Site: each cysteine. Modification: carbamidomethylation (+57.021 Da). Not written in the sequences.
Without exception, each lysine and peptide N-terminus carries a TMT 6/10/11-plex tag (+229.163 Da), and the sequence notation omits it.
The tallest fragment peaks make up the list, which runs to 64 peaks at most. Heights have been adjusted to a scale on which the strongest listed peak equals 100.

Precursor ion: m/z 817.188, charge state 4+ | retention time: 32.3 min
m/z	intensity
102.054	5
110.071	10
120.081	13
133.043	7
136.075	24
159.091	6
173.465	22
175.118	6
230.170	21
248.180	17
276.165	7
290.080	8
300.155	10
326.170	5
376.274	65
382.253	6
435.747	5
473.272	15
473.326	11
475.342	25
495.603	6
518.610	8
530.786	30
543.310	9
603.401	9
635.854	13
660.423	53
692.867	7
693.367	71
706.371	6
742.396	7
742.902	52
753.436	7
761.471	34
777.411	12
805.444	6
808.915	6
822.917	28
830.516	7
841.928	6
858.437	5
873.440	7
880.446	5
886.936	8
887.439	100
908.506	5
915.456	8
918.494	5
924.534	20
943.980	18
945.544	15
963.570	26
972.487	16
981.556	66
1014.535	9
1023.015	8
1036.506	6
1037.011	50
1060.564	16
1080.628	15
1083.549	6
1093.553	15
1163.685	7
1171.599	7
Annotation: {"y1": 376.274, "y2": 475.342, "y3": 603.401, "y4": 660.423, "y5": 761.471, "y6": 924.534, "y7": 981.556, "y8": 1080.628, "b4": 830.516, "b5": 945.544, "b5++": 473.272, "b6": 1060.564, "b6++": 530.786, "b8++": 635.854, "b9++": 693.367, "b10++": 742.902, "b11++": 822.917, "b12++": 887.439, "b13++": 943.980, "b14++": 972.487, "b15++": 1037.011, "b16++": 1093.553, "b18++": 1171.599, "internal CE": 290.080, "internal EIG": 300.155, "internal DPL": 326.170, "imm E": 102.054, "imm C(cam)": 133.043, "imm Y": 136.075, "whole tag": 230.170}
Match: AKGDN(+0.98)DPLDVCEIGELVGYTGQVK, almost certain, 98%
Modifications: deamidation on N5
Backbone bonds with an ion: 19 of 23
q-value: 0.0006
Source protein: Inorganic pyrophosphatase (CTHT_0054290, G0SBP3)
Species: Chaetomium thermophilum
Residues the ladder does not order: A1-D4, P7-L8

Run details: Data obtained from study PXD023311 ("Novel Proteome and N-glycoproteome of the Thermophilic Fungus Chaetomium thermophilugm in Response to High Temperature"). The sample analysed here came from Thermochaetoides thermophila. The sample: strain: CGMCC 3.17990; material: mycelium; medium: CCM medium; time: 3 days growth; temperature: 30, 50 and 55 °C mixed in one TMT set; fraction: 14. The sample was digested using trypsin. The mass spectrometer used was Q Exactive Plus, with HCD as the fragmentation method.